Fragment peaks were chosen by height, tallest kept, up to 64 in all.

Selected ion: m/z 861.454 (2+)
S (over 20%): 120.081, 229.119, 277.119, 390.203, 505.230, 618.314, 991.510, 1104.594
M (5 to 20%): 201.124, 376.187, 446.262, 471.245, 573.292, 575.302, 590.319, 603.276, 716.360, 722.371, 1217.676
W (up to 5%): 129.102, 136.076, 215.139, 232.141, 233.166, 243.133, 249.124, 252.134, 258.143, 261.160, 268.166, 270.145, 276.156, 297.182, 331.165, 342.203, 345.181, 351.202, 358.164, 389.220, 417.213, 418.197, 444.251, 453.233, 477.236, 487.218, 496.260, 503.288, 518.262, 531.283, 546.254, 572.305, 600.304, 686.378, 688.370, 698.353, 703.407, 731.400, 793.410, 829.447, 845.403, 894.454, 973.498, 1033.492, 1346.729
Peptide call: DLFELLPTAFEGIEK
Confidence in the match: 99%
Alternative assignments: none found
Modified residues: none
Calculated monoisotopic mass: 1720.8924 Da
Explained intensity: 84%
Bonds covered: 11 of 14
From protein: Acetohydroxy-acid reductoisomerase (Esi_0021_0135, D7FQZ4)
Position in protein: 93-107
Residues whose order the peaks leave open: D1-L2, G12-I13, E14-K15
Marked peaks: y2 276.156, y4 446.262, y5 575.302, y6 722.371, y7 793.410, y8 894.454, y9 991.510, y9^2+ 496.260, y10 1104.594, y11 1217.676, y12 1346.729, b2 229.119, b3 376.187, b4 505.230, b5 618.314, b6 731.400, y1-18 129.102, y2-18 258.143, y9-18 973.498, b4-18 487.218, b5-18 600.304, a2 201.124, a4 477.236, a5 590.319, a6 703.407, EL-28 internal 215.139, LF-28 internal 233.166, EL internal 243.133, FE-28 internal 249.124, PTA-18 internal 252.134, LF internal 261.160, PTA internal 270.145, FE internal 277.119, LFE internal 390.203, PTAF internal 417.213, LFEL internal 503.288, PTAFE internal 546.254, PTAFEG internal 603.276, F immonium 120.081

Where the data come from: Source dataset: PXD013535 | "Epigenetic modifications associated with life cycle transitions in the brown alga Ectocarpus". Material from Ectocarpus siliculosus was analysed. Sample details: strain: Ec32; material: histones from isolated nuclei; extract: acid-extracted histones, SDS-PAGE gel band, protease digest. Protease used: trypsin. Instrument: Q Exactive HF-X (fragmentation by HCD).